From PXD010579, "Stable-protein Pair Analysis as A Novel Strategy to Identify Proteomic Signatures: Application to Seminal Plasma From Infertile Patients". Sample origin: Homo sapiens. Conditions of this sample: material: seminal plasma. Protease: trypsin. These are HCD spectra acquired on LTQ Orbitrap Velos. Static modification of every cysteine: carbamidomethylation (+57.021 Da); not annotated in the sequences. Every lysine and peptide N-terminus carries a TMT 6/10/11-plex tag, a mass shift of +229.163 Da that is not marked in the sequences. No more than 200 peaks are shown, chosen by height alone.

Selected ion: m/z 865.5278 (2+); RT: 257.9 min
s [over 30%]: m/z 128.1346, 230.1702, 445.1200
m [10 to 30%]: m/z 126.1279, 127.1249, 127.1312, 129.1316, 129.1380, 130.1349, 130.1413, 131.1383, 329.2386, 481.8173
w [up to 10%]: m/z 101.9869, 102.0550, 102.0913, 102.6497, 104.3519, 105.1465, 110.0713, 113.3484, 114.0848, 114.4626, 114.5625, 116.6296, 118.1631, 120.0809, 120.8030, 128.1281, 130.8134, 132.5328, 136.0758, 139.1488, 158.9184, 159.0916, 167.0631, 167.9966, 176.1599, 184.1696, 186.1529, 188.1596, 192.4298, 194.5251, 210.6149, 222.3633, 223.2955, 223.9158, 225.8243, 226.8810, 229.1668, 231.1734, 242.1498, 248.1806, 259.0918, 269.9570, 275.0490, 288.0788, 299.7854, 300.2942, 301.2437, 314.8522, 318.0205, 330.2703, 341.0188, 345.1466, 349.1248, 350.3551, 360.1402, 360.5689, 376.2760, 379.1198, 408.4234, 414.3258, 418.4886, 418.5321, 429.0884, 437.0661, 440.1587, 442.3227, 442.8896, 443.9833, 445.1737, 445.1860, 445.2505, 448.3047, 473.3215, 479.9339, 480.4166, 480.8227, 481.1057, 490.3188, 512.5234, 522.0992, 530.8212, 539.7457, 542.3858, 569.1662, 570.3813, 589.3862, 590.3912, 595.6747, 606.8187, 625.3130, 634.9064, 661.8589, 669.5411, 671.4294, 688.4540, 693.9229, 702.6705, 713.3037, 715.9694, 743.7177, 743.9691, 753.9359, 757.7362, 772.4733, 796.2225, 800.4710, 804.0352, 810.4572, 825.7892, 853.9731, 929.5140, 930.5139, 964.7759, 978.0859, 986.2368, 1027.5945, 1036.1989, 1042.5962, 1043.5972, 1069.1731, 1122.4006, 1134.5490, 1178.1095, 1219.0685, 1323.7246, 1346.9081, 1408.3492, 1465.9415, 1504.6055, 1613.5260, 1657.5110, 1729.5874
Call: VLQTEELVVNK
Confidence: 99%
Mods: only the fixed ones
Elemental formula: C72[13C]8H138N16[15N]2O23
Precursor mass error: +1.1 ppm
Explained intensity: 53%
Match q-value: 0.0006
Source protein: Semenogelin-2 (SEMG2, Q02383)
Taxon: Homo sapiens
Specificity: one end was not made by the enzyme
Peak identities:
230.1702  intact tag
128.1346  reporter
130.1349  reporter
131.1383  reporter
126.1279  reporter
127.1249  reporter
129.1316  reporter
127.1312  reporter
130.1413  reporter
129.1380  reporter
329.2386  b1
376.2760  y1
301.2437  a1
442.3227  b2
929.5140  b6
490.3188  y2
570.3813  b3
231.1734  intact tag M+1
589.3862  y3
1042.5962  b7
360.1402  internal TEE
800.4710  b5
930.5139  b6 M+1
1043.5972  b7 M+1
671.4294  b4
542.3858  a3
688.4540  y4
414.3258  a2
128.1281  reporter
772.4733  a5
102.0550  imm E
590.3912  y3 M+1